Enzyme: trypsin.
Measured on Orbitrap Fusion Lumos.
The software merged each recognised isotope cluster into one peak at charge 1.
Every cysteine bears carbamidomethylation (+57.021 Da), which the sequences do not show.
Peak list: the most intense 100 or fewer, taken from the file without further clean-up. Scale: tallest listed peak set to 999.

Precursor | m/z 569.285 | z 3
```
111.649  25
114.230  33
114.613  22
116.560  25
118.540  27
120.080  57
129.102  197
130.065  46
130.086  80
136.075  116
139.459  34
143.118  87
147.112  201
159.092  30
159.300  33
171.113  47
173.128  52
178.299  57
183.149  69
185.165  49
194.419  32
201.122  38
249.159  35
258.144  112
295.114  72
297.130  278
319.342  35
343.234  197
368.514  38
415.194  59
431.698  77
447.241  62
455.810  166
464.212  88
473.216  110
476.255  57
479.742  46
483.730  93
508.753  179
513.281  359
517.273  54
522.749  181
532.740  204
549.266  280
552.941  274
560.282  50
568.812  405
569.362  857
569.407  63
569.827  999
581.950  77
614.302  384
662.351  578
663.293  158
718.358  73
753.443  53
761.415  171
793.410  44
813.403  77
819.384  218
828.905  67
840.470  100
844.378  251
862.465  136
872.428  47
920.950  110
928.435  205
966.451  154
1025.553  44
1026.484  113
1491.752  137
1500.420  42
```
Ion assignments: y5 (662.351) | y4 (549.266) | b7 (844.378) | y1 (147.112) | y1-H2O (129.102) | b9++ (522.749) | y6 (761.415) | y7 (862.465) | b9-H2O (1026.484) | y2-H2O (258.144) | b8++ (473.216) | b8-H2O++ (464.212) | y1-NH3 (130.086) | b3 (415.194) | imm. W (159.092)
Peptide: REEKDGETVISWEK
How sure: probable, 90%
Mods: none; Molecular formula: C73H116N20O27; Bonds covered: 6 of 13; Observed mass: 1704.833 Da